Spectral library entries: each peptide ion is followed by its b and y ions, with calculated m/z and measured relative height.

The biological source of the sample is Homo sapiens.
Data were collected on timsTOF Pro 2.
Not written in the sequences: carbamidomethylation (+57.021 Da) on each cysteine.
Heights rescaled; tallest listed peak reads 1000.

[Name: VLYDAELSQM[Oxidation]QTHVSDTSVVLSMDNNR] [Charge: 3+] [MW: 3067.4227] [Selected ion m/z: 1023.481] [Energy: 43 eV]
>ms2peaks
	376.223; 260 = b3+
	403.205; 292 = y3+
	491.250; 346 = b4+
	518.232; 265 = y4+
	562.287; 400 = b5+
	649.272; 459 = y5+
	691.330; 324 = b6+
	719.336; 384 = y13++
	736.304; 346 = y6+
	804.414; 373 = b7+
	837.399; 729 = y15++
	849.388; 416 = y7+
	917.420; 465 = b16++
	948.457; 54 = y8+
	1011.460; 286 = b18++
	1025.470; 330 = y18++
	1047.525; 351 = y9+
	1060.994; 330 = b19++
	1089.499; 243 = y19++
	1110.528; 281 = b20++
	1133.015; 1000 = y20++
	1134.557; 595 = y10+
	1166.540; 168 = b10+
	1167.070; 200 = b21++
	1189.557; 449 = y21++
	1235.605; 151 = y11+
	1254.079; 481 = y22++
	1289.597; 465 = y23++
	1347.111; 600 = y24++
	1350.632; 454 = y12+
	1428.642; 168 = y25++
	1437.664; 313 = y13+
$$$$

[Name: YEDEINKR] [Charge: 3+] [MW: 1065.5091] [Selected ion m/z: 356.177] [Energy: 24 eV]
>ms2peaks
	209.132; 576 = y3++
	265.674; 636 = y4++
	293.113; 763 = b2+
	303.214; 483 = y2+
	330.195; 1000 = y5++
	387.709; 813 = y6++
	408.140; 593 = b3+
	417.257; 432 = y3+
	452.230; 848 = y7++
	530.341; 958 = y4+
	537.183; 237 = b4+
	659.383; 475 = y5+
	774.410; 102 = y6+
$$$$

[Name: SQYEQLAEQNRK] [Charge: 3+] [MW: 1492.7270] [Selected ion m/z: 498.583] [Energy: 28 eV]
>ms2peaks
	216.098; 19 = b2+
	273.161; 4 = y4++
	303.214; 14 = y2+
	337.683; 12 = y5++
	373.201; 69 = y6++
	379.161; 14 = b3+
	417.257; 97 = y3+
	429.743; 34 = y7++
	493.773; 92 = y8++
	508.204; 28 = b4+
	545.315; 264 = y4+
	558.294; 205 = y9++
	636.262; 54 = b5+
	639.826; 683 = y10++
	674.318; 10 = b11++
	674.358; 367 = y5+
	703.855; 19 = y11++
	745.395; 1000 = y6+
	749.346; 22 = b6+
	820.384; 8 = b7+
	858.479; 445 = y7+
	949.426; 8 = b8+
	986.538; 218 = y8+
	1077.485; 6 = b9+
	1115.580; 46 = y9+
	1278.644; 8 = y10+
$$$$

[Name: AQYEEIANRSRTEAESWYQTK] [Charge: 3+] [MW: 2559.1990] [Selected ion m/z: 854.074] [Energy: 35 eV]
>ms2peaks
	248.160; 865 = y2+
	539.282; 865 = y4+
	621.251; 351 = b5+
	774.874; 1000 = b13++
	812.394; 757 = y6+
	1011.469; 608 = b17++
	1012.473; 973 = y8+
	1093.001; 973 = b18++
	1141.516; 959 = y9+
	1157.030; 514 = b19++
	1181.059; 716 = y19++
	1207.554; 973 = b20++
$$$$

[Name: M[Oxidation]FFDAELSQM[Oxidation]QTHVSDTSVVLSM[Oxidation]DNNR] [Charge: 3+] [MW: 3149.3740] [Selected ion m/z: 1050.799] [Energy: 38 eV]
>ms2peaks
	295.111; 190 = b2+
	433.195; 707 = y7++
	442.180; 526 = b3+
	518.232; 974 = y4+
	557.206; 509 = b4+
	628.244; 198 = b5+
	665.267; 543 = y5+
	752.299; 302 = y6+
	757.286; 328 = b6+
	865.383; 1000 = y7+
	870.370; 405 = b7+
	957.402; 466 = b8+
	964.452; 474 = y8+
	1033.468; 672 = y18++
	1044.438; 259 = b18++
	1063.520; 345 = y9+
	1085.461; 569 = b9+
	1141.013; 759 = y20++
	1143.506; 578 = b20++
	1150.552; 241 = y10+
	1197.555; 517 = y21++
	1200.048; 474 = b21++
	1243.564; 509 = b22++
	1262.076; 517 = y22++
	1355.108; 526 = y24++
	1428.642; 241 = y25++
$$$$

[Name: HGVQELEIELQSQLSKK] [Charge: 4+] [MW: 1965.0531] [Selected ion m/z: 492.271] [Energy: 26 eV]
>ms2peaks
	422.215; 769 = b4+
	466.282; 602 = y8++
	475.324; 406 = y4+
	530.803; 748 = y9++
	551.257; 490 = b5+
	587.346; 154 = y10++
	603.382; 210 = y5+
	651.867; 510 = y11++
	664.341; 196 = b6+
	690.414; 294 = y6+
	708.409; 1000 = y12++
	793.384; 524 = b7+
	818.473; 503 = y7+
	931.557; 231 = y8+
	1035.510; 510 = b9+
	1060.600; 322 = y9+
	1173.684; 413 = y10+
$$$$

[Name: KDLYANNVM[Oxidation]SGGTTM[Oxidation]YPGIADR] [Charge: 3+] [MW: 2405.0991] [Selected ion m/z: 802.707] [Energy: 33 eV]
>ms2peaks
	290.146; 211 = y2+
	314.674; 100 = y6++
	357.213; 216 = b3+
	361.183; 136 = y3+
	396.206; 197 = y7++
	410.203; 155 = b7++
	459.738; 349 = b8++
	469.724; 277 = y8++
	474.267; 271 = y4+
	520.247; 759 = y9++
	520.277; 291 = b4+
	531.289; 136 = y5+
	533.255; 363 = b9++
	570.771; 219 = y10++
	576.771; 249 = b10++
	591.314; 177 = b5+
	599.282; 363 = y11++
	605.282; 147 = b11++
	627.793; 271 = y12++
	628.341; 1000 = y6+
	633.793; 280 = b12++
	671.309; 330 = y13++
	684.317; 144 = b13++
	705.357; 28 = b6+
	734.840; 219 = b14++
	744.827; 302 = y14++
	791.405; 523 = y7+
	794.361; 28 = y15++
	808.358; 199 = b15++
	819.400; 274 = b7+
	889.890; 191 = b16++
	908.404; 382 = y17++
	918.468; 282 = b8+
	938.416; 208 = b17++
	938.440; 354 = y8+
	943.922; 147 = y18++
	1023.469; 233 = b19++
	1025.454; 188 = y19++
	1039.488; 205 = y9+
	1065.503; 28 = b9+
	1140.535; 30 = y10+
	1152.535; 177 = b10+
	1197.557; 28 = y11+
	1209.557; 111 = b11+
	1254.578; 69 = y12+
	1266.578; 28 = b12+
	1341.610; 471 = y13+
	1367.626; 161 = b13+
	1488.646; 111 = y14+
$$$$

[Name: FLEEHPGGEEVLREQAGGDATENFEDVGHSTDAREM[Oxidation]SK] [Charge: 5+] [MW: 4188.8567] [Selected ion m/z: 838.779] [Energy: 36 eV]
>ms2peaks
	369.184; 605 = y6++
	617.778; 436 = y11++
	656.304; 524 = b5+
	666.324; 89 = y5+
	667.312; 371 = y12++
	669.322; 242 = b12++
	724.825; 347 = y13++
	737.361; 524 = y6+
	789.347; 791 = y14++
	862.881; 403 = y15++
	867.400; 621 = b8+
	919.902; 605 = y16++
	939.953; 726 = b17++
	953.436; 500 = y8+
	968.463; 1000 = b18++
	984.424; 750 = y17++
	1025.977; 436 = b19++
	1034.948; 355 = y18++
	1040.468; 927 = y9+
	1061.495; 484 = b20++
	1112.019; 541 = b21++
	1156.490; 427 = y21++
	1176.541; 403 = b22++
	1177.527; 395 = y10+
	1185.001; 355 = y22++
	1233.562; 202 = b23++
$$$$